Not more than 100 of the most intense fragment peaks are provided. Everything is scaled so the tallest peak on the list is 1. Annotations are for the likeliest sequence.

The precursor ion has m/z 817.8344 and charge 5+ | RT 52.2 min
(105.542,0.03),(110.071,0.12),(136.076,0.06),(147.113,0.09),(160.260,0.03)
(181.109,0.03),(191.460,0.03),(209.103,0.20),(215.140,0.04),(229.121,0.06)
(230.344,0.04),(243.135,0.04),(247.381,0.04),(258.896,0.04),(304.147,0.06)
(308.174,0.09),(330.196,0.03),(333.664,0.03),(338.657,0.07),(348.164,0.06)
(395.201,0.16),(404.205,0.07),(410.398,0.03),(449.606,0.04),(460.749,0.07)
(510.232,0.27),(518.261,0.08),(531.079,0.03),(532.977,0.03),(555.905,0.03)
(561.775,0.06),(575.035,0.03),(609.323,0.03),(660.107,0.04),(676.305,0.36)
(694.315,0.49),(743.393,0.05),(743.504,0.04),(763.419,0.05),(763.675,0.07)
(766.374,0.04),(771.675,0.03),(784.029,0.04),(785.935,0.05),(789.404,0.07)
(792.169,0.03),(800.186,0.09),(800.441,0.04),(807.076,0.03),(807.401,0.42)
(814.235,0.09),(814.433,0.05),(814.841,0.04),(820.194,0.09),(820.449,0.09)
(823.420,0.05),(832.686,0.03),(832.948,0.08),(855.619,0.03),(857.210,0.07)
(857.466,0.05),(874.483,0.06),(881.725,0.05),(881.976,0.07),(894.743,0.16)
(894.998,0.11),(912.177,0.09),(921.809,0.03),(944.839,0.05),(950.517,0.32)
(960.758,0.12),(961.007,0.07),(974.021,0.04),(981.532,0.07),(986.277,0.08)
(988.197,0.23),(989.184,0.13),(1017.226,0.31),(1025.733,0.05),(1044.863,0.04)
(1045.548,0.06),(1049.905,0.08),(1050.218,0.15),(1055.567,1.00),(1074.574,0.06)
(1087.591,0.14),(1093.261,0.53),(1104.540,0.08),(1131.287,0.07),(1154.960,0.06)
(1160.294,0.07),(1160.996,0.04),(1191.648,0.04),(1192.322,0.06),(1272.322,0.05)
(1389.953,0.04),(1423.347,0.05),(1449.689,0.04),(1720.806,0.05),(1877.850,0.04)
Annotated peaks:
147.113 → y(1)
874.483 → y(22)^3
912.177 → y(23)^3
950.517 → y(24)^3
988.197 → y(25)^3
1017.226 → y(26)^3
1055.567 → y(27)^3
1093.261 → y(28)^3
1192.322 → y(31)^3
209.103 → b(2)
308.174 → b(3)
395.201 → b(4)
510.232 → b(5)
304.147 → b(6)^2
694.315 → b(7)
807.401 → b(8)
404.205 → b(8)^2
460.749 → b(9)^2
518.261 → b(10)^2
561.775 → b(11)^2
789.404 → b(15)^2
676.305 → b(7)-H2O
338.657 → b(7)-H2O^2
1104.540 → b(11)-H2O
609.323 → b(12)-H2O^2
181.109 → a(2)
814.235 → prec-NH3^5
215.140 → internal LT
229.121 → internal LD
110.071 → immonium H
814.433 → prec-NH3^5 isotope
Call: HAVSDPSILDSLDLNEDEREVLINNINRRLTPQAVK picked at isotope +1, probability 65% or HAVSDPSILDSLDLN(+0.98)EDEREVLINNINRRLTPQAVK, probability 10% or anything else, probability 25%
Either deamidation, or the instrument picked a heavier isotope.

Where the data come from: Sample origin: Homo sapiens. The peptides come from proteins digested with trypsin. Peptide fragmentation: HCD.